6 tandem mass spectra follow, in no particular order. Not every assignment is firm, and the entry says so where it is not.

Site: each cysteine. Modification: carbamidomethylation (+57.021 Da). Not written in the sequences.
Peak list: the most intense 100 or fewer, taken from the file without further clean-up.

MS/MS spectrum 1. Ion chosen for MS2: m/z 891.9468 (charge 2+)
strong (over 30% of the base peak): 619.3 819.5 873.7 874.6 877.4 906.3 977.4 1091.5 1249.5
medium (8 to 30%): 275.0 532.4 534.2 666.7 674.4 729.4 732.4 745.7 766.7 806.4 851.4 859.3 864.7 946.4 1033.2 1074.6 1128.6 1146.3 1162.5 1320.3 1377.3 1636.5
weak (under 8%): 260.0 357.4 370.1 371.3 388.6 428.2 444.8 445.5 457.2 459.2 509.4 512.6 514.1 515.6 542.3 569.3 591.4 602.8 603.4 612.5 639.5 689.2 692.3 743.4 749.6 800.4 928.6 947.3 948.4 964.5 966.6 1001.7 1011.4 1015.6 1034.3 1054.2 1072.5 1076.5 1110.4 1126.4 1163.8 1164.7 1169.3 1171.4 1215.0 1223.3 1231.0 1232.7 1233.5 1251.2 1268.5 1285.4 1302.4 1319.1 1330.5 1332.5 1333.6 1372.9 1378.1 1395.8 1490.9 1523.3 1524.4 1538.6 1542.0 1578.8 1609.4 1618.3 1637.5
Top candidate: [+42.0106]-YSLQSANASSLSSGQLK (85%) or something unlisted (15%)
Calculated mass: 1781.8796 Da | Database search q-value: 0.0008 | Order not fixed by the main ion series: Y1-S2, L3-Q4, S13-Q15
Labelled peaks:
  260.0 y_2
  275.0 b_2-H2O
  428.2 y_4-NH3
  532.4 y_5
  534.2 b_4
  619.3 y_6
  674.4 b_6-H2O
  692.3 b_6
  732.4 y_7
  745.7 y_15++
  806.4 b_7
  819.5 y_8
  859.3 b_8-H2O
  877.4 b_8
  906.3 y_9
  946.4 b_9-H2O
  964.5 b_9
  977.4 y_10
  1074.6 y_11-NH3
  1091.5 y_11
  1146.3 b_11-H2O
  1162.5 y_12
  1233.5 b_12-H2O
  1249.5 y_13
  1490.9 y_15
  1636.5 b_16
  1637.5 b_16 iso1

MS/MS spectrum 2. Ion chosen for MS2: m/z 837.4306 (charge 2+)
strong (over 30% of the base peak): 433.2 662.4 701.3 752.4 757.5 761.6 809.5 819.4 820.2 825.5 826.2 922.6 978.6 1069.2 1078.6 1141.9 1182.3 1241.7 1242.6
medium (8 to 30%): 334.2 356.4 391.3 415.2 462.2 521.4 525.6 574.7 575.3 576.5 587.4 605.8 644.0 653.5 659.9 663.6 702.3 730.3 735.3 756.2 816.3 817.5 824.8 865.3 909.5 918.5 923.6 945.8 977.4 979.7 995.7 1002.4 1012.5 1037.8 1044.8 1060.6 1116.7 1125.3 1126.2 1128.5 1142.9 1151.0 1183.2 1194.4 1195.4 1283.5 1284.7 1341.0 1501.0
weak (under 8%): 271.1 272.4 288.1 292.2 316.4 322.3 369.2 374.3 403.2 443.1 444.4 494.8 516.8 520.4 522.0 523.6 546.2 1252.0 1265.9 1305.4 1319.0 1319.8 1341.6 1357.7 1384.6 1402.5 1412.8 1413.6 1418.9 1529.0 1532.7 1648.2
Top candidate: [+42.0106]-QYVYGVLFSLAESR (90%)
Calculated mass: 1672.8461 Da | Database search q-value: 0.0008 | Order not fixed by the main ion series: Q1-Y2, S13-R14
Labelled peaks:
  334.2 b_2
  374.3 y_3-NH3
  391.3 y_3
  415.2 b_3-H2O
  433.2 b_3
  444.4 y_4-H2O
  462.2 y_4
  575.3 y_5
  653.5 b_5
  662.4 y_6
  663.6 y_6 iso1
  735.3 b_6-NH3
  752.4 b_6
  809.5 y_7
  922.6 y_8
  923.6 y_8 iso1
  1012.5 b_8
  1060.6 y_10-H2O
  1078.6 y_10
  1241.7 y_11
  1242.6 y_11 iso1
  1412.8 b_12

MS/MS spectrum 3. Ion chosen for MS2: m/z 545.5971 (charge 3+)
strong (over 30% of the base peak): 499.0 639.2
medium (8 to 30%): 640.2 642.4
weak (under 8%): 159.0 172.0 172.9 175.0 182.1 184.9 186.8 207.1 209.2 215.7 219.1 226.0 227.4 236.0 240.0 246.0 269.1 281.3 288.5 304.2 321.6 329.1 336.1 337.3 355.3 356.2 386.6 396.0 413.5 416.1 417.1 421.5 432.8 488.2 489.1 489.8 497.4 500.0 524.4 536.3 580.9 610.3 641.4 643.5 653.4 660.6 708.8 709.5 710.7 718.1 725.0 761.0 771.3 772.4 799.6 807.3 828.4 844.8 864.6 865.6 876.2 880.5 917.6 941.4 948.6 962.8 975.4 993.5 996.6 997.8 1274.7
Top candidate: unassigned

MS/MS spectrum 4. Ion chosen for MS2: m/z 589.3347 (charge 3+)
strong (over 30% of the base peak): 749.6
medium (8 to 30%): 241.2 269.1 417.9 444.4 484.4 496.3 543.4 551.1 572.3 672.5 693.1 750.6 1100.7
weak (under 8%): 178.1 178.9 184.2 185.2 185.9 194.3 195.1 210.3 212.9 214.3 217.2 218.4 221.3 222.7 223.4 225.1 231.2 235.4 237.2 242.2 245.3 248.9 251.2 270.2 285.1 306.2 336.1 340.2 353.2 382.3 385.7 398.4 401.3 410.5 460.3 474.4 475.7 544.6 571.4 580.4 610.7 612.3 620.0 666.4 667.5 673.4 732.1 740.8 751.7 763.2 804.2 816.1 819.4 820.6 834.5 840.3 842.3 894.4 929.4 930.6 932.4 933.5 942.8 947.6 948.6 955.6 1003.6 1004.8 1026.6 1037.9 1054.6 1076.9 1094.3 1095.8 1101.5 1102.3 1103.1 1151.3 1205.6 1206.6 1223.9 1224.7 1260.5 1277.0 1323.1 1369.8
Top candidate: [+26.0157]-ELLFHPALFEVPSLK (85%) or something unlisted (15%)
Calculated mass: 1764.9814 Da | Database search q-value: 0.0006 | Order not fixed by the main ion series: E1-L2, F4-H5, P12-K15
Labelled peaks:
  241.2 a_2
  269.1 b_2
  410.5 y_7++
  417.9 b_7++
  444.4 y_4
  474.4 b_8++
  543.4 y_5
  551.1 y_10++
  612.3 b_10++
  666.4 b_5
  672.5 y_6
  673.4 y_6 iso1
  693.1 y_12++
  749.6 y_13++
  819.4 y_7
  834.5 b_7
  932.4 y_8
  933.5 y_8 iso1
  947.6 b_8
  948.6 b_8 iso1
  1003.6 y_9
  1100.7 y_10
  1101.5 y_10 iso1

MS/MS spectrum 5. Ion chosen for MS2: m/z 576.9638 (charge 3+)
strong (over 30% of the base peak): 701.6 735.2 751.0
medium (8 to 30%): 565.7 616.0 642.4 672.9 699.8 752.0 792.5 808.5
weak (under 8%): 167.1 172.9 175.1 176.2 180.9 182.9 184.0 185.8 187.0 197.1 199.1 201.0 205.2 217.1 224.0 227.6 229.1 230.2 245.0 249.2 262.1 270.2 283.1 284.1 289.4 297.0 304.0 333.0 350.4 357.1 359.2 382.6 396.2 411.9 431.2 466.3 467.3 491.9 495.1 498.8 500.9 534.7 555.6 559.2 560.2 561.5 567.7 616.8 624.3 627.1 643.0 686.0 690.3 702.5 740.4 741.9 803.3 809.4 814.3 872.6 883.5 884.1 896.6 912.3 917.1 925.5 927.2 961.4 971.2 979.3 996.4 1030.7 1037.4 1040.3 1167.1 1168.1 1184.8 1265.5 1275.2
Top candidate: LDVGNAEVKLEE[+14.0157]ENR (40%) or LDVGNAEVKLEEE[+14.0157]NR (40%) or something unlisted (20%)
Positional isomers that this scan does not fully resolve.
Labelled peaks (best match):
  466.3 y_7++
  561.5 y_4
  616.0 y_10++
  672.9 y_11++
  690.3 y_5
  701.6 y_12++
  751.0 y_13++
  808.5 y_14++

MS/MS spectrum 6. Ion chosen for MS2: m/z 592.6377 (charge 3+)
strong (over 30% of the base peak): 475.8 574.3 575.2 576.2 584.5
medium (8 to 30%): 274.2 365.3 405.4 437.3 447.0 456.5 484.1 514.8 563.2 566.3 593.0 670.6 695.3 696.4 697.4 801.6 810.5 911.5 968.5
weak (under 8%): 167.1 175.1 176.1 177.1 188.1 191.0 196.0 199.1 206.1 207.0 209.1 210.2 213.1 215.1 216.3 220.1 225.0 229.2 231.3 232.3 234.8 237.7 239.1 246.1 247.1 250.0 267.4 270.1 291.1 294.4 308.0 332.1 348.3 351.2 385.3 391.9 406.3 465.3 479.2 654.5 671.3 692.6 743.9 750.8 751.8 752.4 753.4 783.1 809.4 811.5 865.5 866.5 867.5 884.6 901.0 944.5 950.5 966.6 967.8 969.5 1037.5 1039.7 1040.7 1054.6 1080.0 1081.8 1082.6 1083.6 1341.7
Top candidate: [+42.0106]-MATHTLITGLEEYVR (85%) or something unlisted (15%)
Calculated mass: 1774.8924 Da | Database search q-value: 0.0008 | Order not fixed by the main ion series: M1-L6
Labelled peaks:
  274.2 y_2
  348.3 y_5++
  437.3 y_3
  456.5 b_8++
  465.3 b_4-H2O
  475.8 b_9-H2O++
  484.1 y_8++
  566.3 y_4
  670.6 b_12++
  695.3 y_5
  696.4 y_5 iso1
  697.4 b_6
  801.6 b_14++
  810.5 b_7
  811.5 b_7 iso1
  865.5 y_7
  911.5 b_8
  950.5 b_9-H2O
  966.6 y_8
  967.8 y_8 iso1
  968.5 b_9
  969.5 b_9 iso1

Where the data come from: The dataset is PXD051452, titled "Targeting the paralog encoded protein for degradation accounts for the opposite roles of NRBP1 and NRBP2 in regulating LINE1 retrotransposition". The sample was obtained from Homo sapiens. Digest: trypsin. Expect fragment mass errors of up to 0.5 m/z.